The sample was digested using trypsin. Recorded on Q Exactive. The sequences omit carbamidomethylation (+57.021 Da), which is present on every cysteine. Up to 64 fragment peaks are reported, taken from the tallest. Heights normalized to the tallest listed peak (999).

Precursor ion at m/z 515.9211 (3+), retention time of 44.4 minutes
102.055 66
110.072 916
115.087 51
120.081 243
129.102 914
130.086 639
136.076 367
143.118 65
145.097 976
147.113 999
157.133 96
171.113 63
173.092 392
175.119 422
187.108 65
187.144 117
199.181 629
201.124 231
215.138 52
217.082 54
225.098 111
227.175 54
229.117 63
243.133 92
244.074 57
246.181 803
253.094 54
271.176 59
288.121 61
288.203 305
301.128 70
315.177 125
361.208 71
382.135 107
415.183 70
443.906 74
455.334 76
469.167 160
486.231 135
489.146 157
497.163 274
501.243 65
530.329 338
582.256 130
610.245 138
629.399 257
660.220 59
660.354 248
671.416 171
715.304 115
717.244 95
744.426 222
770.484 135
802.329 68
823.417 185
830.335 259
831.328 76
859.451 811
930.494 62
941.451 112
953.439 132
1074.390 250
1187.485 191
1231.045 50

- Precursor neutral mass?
  Applying (m/z − 1.00728) × 3 yields 1544.741 Da.

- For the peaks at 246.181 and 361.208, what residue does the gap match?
  A residue mass of 115.027, that of aspartate (D), matches the observed gap of 115.027.

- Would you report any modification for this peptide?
  No, none to report.

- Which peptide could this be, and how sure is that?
  ILDEDHYGLEDVK [near certain]

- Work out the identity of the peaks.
  102.06: immonium E, 110.07: immonium H, 129.10: y1-18, 130.09: y1-17, 136.08: immonium Y, 147.11: y1, 199.18: a2, 227.18: b2, 246.18: y2, 361.21: y3, 382.14: internal EDH, 415.18: internal GLED, 497.16: internal DEDH, 660.35: y6, 823.42: y7
Looks chimeric with: TADDVLEIR [z=2] - 173.09: b2, 175.12: y1, 288.12: b3, 288.20: y2, 530.33: y4, 629.40: y5, 744.43: y6, 859.45: y7, 930.49: y8